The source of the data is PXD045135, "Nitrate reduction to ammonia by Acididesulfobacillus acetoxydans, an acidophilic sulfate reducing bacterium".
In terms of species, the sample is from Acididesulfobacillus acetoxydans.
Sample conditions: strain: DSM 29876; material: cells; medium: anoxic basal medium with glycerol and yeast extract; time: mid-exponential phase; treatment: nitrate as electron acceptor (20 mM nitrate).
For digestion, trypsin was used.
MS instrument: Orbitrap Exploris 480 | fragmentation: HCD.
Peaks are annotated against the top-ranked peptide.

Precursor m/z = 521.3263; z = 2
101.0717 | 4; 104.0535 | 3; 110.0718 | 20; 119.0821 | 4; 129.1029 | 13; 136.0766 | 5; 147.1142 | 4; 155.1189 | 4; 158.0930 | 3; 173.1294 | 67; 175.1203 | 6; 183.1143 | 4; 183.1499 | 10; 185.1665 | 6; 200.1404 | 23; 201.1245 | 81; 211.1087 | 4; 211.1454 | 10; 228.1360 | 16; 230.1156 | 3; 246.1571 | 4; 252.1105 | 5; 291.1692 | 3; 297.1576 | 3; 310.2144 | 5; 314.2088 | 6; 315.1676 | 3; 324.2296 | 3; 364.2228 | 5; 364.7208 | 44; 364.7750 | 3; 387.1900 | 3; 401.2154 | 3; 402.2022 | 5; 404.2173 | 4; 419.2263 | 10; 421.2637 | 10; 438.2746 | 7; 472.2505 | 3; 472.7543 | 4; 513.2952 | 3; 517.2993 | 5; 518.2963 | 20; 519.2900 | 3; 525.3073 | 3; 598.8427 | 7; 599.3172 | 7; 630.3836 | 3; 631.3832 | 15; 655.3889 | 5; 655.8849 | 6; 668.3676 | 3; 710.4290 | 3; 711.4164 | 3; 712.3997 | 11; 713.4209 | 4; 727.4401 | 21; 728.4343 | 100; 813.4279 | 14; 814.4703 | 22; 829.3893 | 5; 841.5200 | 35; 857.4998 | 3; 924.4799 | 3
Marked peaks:
y1 147.1142
y3 291.1692
y4 419.2263
y5 518.2963
y6 631.3832
y7 728.4343
y7++ 364.7208
y8 841.5200
y8++ 421.2637
b2 201.1245
b3 314.2088
y1-H2O 129.1029
y4-H2O 401.2154
y4-NH3 402.2022
y7-H2O 710.4290
b2-H2O 183.1143
a2 173.1294
int(LP-CO) 183.1499
int(LP) 211.1454
int(VLP) 310.2144
int(LPL) 324.2296
int(PLVQ) 438.2746
Q immonium 101.0717
Best hit: TVLPLVQSGK
Probability correct: 90%
Mods: none
Chemical formula: C47H84N12O14
Theoretical neutral mass: 1040.6230 Da
Matched intensity: 64%
Backbone bonds with an ion: 7 of 9
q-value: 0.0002
Source protein: Phosphoribosylformylglycinamidine cyclo-ligase (purM, A0A8S0WXI0)
Organism: Acididesulfobacillus acetoxydans
Observed mass: 1040.638 Da
Stretches of unproven order: T1-V2, S8-G9
Another precursor seems to contribute: NLSPLLQEK/2 at m/z 521.30, with b2 228.1360, b3 315.1676, y3 404.2173, y4 517.2993, b5 525.3073, y5 630.3836, y6 727.4401, y7 814.4703